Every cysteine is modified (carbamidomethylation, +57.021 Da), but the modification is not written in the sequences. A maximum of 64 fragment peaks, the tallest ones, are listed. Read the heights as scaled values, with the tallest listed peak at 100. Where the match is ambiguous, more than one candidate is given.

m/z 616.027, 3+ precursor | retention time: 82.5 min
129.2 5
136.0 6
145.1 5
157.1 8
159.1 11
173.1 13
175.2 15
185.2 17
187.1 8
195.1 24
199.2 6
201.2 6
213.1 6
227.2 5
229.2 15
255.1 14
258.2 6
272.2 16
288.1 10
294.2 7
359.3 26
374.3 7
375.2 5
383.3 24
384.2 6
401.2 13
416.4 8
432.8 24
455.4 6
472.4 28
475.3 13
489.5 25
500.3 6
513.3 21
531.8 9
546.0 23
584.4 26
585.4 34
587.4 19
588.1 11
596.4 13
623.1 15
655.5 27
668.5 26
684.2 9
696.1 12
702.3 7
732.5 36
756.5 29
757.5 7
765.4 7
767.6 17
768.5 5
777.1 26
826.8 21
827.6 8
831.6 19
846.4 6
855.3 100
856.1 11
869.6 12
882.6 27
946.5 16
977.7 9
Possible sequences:
- HGVTVRDVLLTAAGAIPR 0.99
PTMs: none; Bonds covered: 13 of 17; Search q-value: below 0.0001; Protein match: Long-chain-fatty-acid--AMP ligase FadD32 (fadD32, A0R618); Protein positions: 579-596; Organism: Mycolicibacterium smegmatis; Stretches of unproven order: T4-D7, A15-I16
Assigned peaks: 175.2 -> y_1, 195.1 -> b_2, 255.1 -> y_2-NH3, 272.2 -> y_2, 294.2 -> b_3, 383.3 -> b_7^2+, 432.8 -> b_8^2+, 489.5 -> b_9^2+, 513.3 -> y_5, 546.0 -> b_10^2+, 584.4 -> y_6, 587.4 -> b_11-H2O^2+, 596.4 -> b_11^2+, 623.1 -> b_12-H2O^2+, 655.5 -> y_7, 696.1 -> b_14^2+, 756.5 -> y_8, 757.5 -> y_8 M+1, 765.4 -> b_7, 777.1 -> y_15^2+, 826.8 -> y_16^2+, 855.3 -> y_17^2+, 869.6 -> y_9, 977.7 -> b_9

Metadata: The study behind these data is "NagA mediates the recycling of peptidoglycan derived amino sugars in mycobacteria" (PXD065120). Sample from Mycolicibacterium smegmatis. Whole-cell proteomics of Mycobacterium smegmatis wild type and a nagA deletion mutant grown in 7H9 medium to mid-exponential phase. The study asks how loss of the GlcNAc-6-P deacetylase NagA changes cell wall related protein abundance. The sample: material: whole cells; medium: Middlebrook 7H9; time: mid-exponential phase (OD600 0.8); genotype: wild type. The sample was digested using trypsin. Data were collected on Orbitrap Fusion. Fragment m/z values are accurate only to about 0.5.